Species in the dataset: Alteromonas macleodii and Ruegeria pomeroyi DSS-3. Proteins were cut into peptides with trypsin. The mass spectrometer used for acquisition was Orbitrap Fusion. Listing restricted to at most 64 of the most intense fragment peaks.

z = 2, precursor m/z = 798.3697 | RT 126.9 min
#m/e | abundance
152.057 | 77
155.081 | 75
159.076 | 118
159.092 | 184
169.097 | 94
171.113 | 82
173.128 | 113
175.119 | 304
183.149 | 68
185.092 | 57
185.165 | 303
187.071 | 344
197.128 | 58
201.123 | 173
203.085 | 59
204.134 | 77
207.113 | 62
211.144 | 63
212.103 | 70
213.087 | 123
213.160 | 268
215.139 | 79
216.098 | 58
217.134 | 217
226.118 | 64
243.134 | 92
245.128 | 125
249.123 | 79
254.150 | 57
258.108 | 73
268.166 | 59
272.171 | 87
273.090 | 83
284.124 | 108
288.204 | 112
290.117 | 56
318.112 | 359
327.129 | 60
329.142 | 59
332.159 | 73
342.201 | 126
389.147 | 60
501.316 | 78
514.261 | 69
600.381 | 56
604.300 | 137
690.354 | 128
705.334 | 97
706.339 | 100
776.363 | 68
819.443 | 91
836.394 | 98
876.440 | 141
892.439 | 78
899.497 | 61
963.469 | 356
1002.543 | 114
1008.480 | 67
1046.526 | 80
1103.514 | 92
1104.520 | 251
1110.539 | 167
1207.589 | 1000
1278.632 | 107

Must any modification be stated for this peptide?
No modifications to list.

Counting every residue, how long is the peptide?
Length: 13 residues.

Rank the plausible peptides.
1. GEMAPFSWSWELR [high]

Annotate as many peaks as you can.
a2+ = 159.08, imm W = 159.09, internal-AP = 169.10, y1+ = 175.12, b2+ = 187.07, internal-MA = 203.09, internal-EL-CO = 215.14, internal-PF-CO = 217.13, internal-EL = 243.13, internal-PF = 245.13, y2+ = 288.20, a3+ = 290.12, b3+ = 318.11, internal-PFS = 332.16, b4+ = 389.15, y9++ = 604.30, y5+ = 690.35, y11++ = 705.33, y6+ = 876.44, y7+ = 963.47, y8+ = 1110.54, y9+ = 1207.59, y10+ = 1278.63

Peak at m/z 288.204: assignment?
m/z 288.204 represents y2+, namely the last 2 residues (LR), charge 1+.

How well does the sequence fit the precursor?
The calculated value is m/z 798.3692, and the resulting error is +0.6 ppm.